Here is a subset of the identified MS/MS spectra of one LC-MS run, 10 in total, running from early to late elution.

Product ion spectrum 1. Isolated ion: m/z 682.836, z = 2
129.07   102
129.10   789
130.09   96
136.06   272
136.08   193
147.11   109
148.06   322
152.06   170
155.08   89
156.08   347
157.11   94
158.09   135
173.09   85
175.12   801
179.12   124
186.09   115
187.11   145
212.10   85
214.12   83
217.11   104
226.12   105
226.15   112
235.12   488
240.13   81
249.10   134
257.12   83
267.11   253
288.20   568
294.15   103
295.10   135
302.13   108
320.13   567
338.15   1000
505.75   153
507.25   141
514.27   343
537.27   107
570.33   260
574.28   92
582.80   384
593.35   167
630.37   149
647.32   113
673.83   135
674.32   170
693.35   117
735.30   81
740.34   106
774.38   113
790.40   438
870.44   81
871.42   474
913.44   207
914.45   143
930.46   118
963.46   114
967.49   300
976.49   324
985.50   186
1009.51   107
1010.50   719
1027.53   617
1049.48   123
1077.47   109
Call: AEHPGGGEGRELR (almost certain, 99%)
Monoisotopic mass: 1363.6593 Da | Precursor neutral mass: 1363.657 Da
Fragment matches: 155.08 [internal PG], 157.11 [y1-18], 158.09 [y1-17], 173.09 [a2], 175.12 [y1], 212.10 [internal PGG], 235.12 [internal HP], 249.10 [internal EH-18], 267.11 [internal EH], 288.20 [y2], 320.13 [b3-18], 338.15 [b3], 505.75 [y10-17^2+], 514.27 [y10^2+], 574.28 [y11-17^2+], 582.80 [y11^2+], 630.37 [y5], 647.32 [y12^2+], 673.83 [parent-18^2+], 674.32 [parent-17^2+], 735.30 [b8], 913.44 [y9-17], 930.46 [y9], 1009.51 [y10-18], 1010.50 [y10-17], 1027.53 [y10], 1077.47 [b11]

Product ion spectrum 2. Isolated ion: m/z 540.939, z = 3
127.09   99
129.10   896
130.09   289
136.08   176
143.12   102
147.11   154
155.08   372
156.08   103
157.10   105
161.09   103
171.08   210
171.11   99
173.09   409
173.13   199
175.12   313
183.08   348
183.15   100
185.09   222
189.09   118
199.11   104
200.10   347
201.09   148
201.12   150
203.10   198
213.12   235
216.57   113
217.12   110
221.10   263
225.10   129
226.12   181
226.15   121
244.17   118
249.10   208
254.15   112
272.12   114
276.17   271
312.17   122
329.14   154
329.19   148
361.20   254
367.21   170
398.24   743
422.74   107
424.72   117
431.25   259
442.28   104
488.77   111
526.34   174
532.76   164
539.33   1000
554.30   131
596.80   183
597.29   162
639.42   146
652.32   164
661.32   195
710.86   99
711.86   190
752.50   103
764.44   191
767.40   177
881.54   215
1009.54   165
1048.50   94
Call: EAVETDDGTRRPFK (highly likely, 90%)
Monoisotopic mass: 1619.7903 Da | Precursor neutral mass: 1619.795 Da
Fragment matches: 129.10 [y1-18], 130.09 [y1-17], 147.11 [y1], 173.09 [a2], 183.08 [b2-18], 201.09 [b2], 422.74 [y7-17^2+], 431.25 [y7^2+], 488.77 [y8^2+], 596.80 [y10^2+], 652.32 [y11-18^2+], 661.32 [y11^2+], 710.86 [y12^2+]

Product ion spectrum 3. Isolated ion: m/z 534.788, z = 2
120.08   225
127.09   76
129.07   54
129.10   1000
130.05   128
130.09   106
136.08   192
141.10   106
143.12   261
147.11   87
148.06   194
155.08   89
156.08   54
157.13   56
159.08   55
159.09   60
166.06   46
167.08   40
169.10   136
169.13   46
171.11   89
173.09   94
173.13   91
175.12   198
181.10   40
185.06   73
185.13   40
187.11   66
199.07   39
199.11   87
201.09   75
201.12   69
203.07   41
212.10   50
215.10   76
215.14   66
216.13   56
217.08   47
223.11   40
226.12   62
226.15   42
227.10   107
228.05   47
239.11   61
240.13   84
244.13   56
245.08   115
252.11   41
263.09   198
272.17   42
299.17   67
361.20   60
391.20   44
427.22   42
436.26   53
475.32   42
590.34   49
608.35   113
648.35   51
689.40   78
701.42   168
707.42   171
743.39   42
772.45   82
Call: KGLHTAVVDE (almost certain, 99%)
Monoisotopic mass: 1067.5611 Da | Precursor neutral mass: 1067.561 Da
Fragment matches: 130.05 [y1-18], 148.06 [y1], 169.10 [b2-17], 245.08 [y2-18], 263.09 [y2], 436.26 [b4], 590.34 [b6-18], 608.35 [b6], 689.40 [b7-18], 707.42 [b7]

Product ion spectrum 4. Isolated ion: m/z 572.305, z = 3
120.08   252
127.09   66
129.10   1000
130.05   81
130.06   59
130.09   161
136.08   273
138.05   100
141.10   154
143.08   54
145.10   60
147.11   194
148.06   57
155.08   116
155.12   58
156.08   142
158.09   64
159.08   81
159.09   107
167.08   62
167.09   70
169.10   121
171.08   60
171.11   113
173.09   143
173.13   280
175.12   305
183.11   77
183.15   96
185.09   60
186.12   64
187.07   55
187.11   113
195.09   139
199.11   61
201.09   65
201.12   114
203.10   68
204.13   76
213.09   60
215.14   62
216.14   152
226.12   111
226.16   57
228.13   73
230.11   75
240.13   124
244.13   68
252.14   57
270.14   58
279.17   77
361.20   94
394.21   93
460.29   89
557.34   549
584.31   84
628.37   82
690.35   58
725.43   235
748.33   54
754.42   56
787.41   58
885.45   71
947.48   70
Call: LSASDKEATSPAPTAIR (highly likely, 90%)
Monoisotopic mass: 1713.8897 Da | Precursor neutral mass: 1713.893 Da
Fragment matches: 158.09 [y1-17], 173.13 [a2], 175.12 [y1], 183.11 [b2-18], 201.12 [b2], 252.14 [internal APT-18], 270.14 [internal APT], 279.17 [y5^2+], 460.29 [y4], 557.34 [y5], 628.37 [y6], 725.43 [y7]

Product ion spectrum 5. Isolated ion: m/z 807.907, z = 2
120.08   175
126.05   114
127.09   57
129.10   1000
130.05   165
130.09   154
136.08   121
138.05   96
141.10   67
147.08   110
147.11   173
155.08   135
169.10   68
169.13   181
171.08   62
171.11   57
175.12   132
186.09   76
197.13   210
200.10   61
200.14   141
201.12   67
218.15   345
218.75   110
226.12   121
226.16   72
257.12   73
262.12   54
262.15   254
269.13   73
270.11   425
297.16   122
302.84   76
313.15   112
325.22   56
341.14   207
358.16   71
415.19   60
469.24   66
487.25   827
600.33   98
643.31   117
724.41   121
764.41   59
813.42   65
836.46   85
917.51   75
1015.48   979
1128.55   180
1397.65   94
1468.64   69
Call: GRQATEGLSDIPGDAK (highly likely, 90%)
Monoisotopic mass: 1613.8009 Da | Precursor neutral mass: 1613.799 Da
Fragment matches: 129.10 [y1-18], 130.09 [y1-17], 147.11 [y1], 200.14 [y2-18], 201.12 [y2-17], 218.15 [y2], 270.11 [internal PGD], 341.14 [internal PGDA], 469.24 [y5-18], 487.25 [y5], 600.33 [y6], 643.31 [b6], 813.42 [b8], 1015.48 [b10], 1128.55 [b11], 1397.65 [b14]

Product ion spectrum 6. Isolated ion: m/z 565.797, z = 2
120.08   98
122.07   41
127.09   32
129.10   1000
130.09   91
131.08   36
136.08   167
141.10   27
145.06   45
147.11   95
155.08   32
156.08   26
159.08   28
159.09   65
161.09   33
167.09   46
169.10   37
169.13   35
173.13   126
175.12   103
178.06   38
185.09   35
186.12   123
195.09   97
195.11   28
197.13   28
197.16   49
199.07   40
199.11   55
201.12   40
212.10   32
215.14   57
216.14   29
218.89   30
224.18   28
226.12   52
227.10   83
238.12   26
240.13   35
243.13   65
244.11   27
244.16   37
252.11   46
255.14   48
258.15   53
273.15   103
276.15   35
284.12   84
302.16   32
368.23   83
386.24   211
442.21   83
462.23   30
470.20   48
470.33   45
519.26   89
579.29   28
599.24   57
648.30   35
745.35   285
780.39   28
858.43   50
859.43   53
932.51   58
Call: SGKLPEGWEK (almost certain, 99%)
Monoisotopic mass: 1129.5768 Da | Precursor neutral mass: 1129.579 Da
Fragment matches: 129.10 [y1-18], 130.09 [y1-17], 145.06 [b2], 147.11 [y1], 159.09 [W immonium], 255.14 [b3-18], 258.15 [y2-18], 273.15 [b3], 276.15 [y2], 284.12 [internal PEG], 368.23 [b4-18], 386.24 [b4], 462.23 [y3], 470.20 [internal PEGW], 519.26 [y4], 599.24 [internal PEGWE], 648.30 [y5], 745.35 [y6], 858.43 [y7], 859.43 [y7 13C]

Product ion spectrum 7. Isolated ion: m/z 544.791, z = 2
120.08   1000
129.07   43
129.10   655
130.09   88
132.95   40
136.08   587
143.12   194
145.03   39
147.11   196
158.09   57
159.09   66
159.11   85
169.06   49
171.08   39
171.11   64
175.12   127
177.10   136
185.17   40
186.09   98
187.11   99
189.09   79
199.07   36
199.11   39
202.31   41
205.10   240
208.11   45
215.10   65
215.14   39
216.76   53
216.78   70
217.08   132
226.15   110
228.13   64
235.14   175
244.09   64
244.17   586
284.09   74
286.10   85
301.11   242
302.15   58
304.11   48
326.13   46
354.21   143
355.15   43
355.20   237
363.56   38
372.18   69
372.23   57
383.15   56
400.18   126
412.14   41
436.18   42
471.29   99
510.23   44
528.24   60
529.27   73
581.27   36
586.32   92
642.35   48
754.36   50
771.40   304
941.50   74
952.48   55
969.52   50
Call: FGIGQDVQPK (almost certain, 99%)
Monoisotopic mass: 1087.5662 Da | Precursor neutral mass: 1087.567 Da
Fragment matches: 120.08 [F immonium], 129.10 [y1-18], 130.09 [y1-17], 147.11 [y1], 177.10 [a2], 205.10 [b2], 226.15 [y2-18], 228.13 [internal GIG], 244.17 [y2], 301.11 [internal GQD], 354.21 [y3-18], 355.20 [y3-17], 400.18 [internal GQDV], 471.29 [y4], 586.32 [y5], 754.36 [y7-17], 771.40 [y7], 941.50 [y9]

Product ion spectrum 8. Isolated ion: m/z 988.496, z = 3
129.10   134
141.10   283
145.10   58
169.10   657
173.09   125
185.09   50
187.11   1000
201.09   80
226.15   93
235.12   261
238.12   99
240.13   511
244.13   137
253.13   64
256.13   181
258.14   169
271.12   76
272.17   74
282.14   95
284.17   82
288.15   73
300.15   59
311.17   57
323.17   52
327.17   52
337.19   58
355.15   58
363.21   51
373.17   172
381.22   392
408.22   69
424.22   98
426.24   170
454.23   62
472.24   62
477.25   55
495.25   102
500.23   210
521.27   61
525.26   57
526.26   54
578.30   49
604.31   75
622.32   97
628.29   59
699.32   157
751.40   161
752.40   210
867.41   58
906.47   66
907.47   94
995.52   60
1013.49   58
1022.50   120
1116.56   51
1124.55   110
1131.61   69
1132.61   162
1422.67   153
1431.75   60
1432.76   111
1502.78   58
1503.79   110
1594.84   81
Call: MRPDQAPAKEPSNPPSPAATPASPAAPAAPA (highly likely, 90%)
Monoisotopic mass: 2962.4607 Da | Precursor neutral mass: 2962.466 Da
Fragment matches: 169.10 [y2-18], 187.11 [y2], 238.12 [internal SPA-18], 240.13 [y3-18], 244.13 [internal AAT], 256.13 [internal SPA], 258.14 [y3], 271.12 [b2-17], 282.14 [internal PPS], 288.15 [b2], 311.17 [y4-18], 327.17 [internal SPAA], 337.19 [internal PAAP], 408.22 [internal PAAPA], 424.22 [internal PSPAA], 426.24 [y5], 495.25 [internal PASPAA], 500.23 [b4], 521.27 [internal PPSPAA], 525.26 [internal PSPAAT], 628.29 [b5], 699.32 [b6], 752.40 [y9], 867.41 [b8], 995.52 [b9], 1013.49 [b20-18^2+], 1022.50 [b20^2+], 1124.55 [b10], 1422.67 [b13]

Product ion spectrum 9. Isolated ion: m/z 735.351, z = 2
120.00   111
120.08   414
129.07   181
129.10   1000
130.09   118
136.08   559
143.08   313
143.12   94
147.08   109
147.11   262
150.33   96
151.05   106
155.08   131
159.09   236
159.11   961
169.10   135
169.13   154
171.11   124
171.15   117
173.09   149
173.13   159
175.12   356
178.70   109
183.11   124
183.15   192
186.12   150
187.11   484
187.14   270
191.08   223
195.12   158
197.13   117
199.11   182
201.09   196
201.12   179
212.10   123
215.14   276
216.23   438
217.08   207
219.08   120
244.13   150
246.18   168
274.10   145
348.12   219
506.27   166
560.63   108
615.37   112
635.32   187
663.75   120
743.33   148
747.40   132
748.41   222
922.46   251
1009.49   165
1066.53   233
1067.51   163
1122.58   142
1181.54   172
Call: SMELDFTGAGSQVK (highly likely, 85%)
Monoisotopic mass: 1468.6868 Da | Precursor neutral mass: 1468.687 Da
Fragment matches: 120.08 [F immonium], 129.10 [y1-18], 130.09 [y1-17], 147.11 [y1], 191.08 [a2], 219.08 [b2], 246.18 [y2], 348.12 [b3], 747.40 [y8], 1009.49 [y10], 1122.58 [y11]
Looks chimeric with: SVTDGSSSLESMIR (2+), giving 175.12 [y1], 187.11 [b2], 506.27 [y4], 635.32 [y5], 748.41 [y6], 1181.54 [y11]

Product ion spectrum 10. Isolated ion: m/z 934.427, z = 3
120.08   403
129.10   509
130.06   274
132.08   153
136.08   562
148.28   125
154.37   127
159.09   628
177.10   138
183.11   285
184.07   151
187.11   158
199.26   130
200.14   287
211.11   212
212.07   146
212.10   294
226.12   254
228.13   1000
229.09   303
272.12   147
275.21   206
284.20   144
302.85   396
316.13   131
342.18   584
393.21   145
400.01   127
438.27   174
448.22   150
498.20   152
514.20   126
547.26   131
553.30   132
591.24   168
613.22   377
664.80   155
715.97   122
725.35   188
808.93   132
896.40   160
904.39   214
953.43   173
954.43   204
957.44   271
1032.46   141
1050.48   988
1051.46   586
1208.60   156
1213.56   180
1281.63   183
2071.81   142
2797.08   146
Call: INNLGFDGVDIDWEYPGGNGDDYKK (highly likely, 90%)
Monoisotopic mass: 2800.2617 Da | Precursor neutral mass: 2800.259 Da
Fragment matches: 120.08 [F immonium], 129.10 [y1-18], 136.08 [Y immonium], 159.09 [W immonium], 200.14 [a2], 211.11 [b2-17], 212.10 [internal PGG], 228.13 [b2], 229.09 [internal NN], 272.12 [internal DGV], 275.21 [y2], 316.13 [internal WE], 342.18 [b3], 438.27 [y3], 498.20 [internal PGGNGD], 553.30 [y4], 725.35 [y6], 896.40 [y8], 953.43 [y9], 954.43 [y9 13C], 1032.46 [y10-18], 1050.48 [y10], 1213.56 [y11]

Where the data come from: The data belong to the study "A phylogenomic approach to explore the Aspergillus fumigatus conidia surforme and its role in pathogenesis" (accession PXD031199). Trypsin shaving of the conidial surface of four Aspergillus species (A. fumigatus, A. fischeri, A. oerlinghausenensis, A. lentulus) in resting and swollen (4 h germinated) conidia. The aim is to find surface proteins unique to A. fumigatus. Three biological replicates per species. Trypsin shaving of 1e9 conidia for 5 min at 37 C, filtered, acidified, dried; nanoLC (C18, 90 min gradient) on Q Exactive HF, Top15 DDA, positive mode. Sample details: material: conidial surface peptides (trypsin shaving); medium: potato dextrose agar. The digesting enzyme was trypsin. The peptides were measured on Q Exactive HF.